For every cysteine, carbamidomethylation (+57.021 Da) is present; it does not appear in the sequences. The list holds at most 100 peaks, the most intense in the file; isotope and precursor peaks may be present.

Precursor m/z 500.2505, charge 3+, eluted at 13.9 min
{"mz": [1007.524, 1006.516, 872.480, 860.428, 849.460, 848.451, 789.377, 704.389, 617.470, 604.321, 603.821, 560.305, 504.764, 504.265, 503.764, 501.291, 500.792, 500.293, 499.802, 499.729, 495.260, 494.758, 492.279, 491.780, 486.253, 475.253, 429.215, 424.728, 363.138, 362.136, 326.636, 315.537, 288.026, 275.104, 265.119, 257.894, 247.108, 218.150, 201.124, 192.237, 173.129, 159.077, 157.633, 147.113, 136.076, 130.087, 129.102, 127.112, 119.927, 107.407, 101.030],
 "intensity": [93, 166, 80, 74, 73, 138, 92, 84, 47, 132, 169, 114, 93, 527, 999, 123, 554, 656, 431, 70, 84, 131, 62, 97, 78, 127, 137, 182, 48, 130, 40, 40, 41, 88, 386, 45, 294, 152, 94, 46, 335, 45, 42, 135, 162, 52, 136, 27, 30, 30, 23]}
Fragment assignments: 147.113 -> y1; 218.150 -> y2; 475.253 -> y4; 704.389 -> y6; 848.451 -> y8; 424.728 -> y8²⁺; 1006.516 -> y10; 503.764 -> y10²⁺; 560.305 -> y11²⁺; 603.821 -> y12²⁺; 129.102 -> y1-H2O; 130.087 -> y1-NH3; 201.124 -> y2-NH3; 494.758 -> y10-H2O²⁺; 275.104 -> b2-H2O; 362.136 -> b3-H2O; 265.119 -> a2; 159.077 -> int. GT; 136.076 -> immonium Y; 363.138 -> b3-H2O M+1; 495.260 -> y10-H2O²⁺ M+1; 504.265 -> y10²⁺ M+1; 504.764 -> y10²⁺ M+2; 604.321 -> y12²⁺ M+1; 849.460 -> y8 M+1; 1007.524 -> y10 M+1
Candidates:
- EYSIGTGSTKQEAK (99%)
Molecular formula: C63H103N17O25
Monoisotopic mass: 1497.7311 Da
Precursor error: -1.0 ppm
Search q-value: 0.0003
Species: Homo sapiens
Neutral mass: 1497.730 Da
Order not fixed by the main ion series: E1-Y2, G5-T6, G7-S8, T9-K10, Q11-E12

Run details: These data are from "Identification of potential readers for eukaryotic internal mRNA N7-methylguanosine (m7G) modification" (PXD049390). The sample under study is from Homo sapiens. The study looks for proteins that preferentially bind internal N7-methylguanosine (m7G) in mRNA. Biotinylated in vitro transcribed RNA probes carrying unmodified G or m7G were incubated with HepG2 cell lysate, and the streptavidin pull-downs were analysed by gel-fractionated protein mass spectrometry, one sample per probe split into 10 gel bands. Sample details: strain: HepG2; material: cell lysate; extract: biotinylated RNA probe streptavidin pull-down; fraction: gel band 04. Enzyme: trypsin. MS/MS acquired on Orbitrap Fusion Lumos.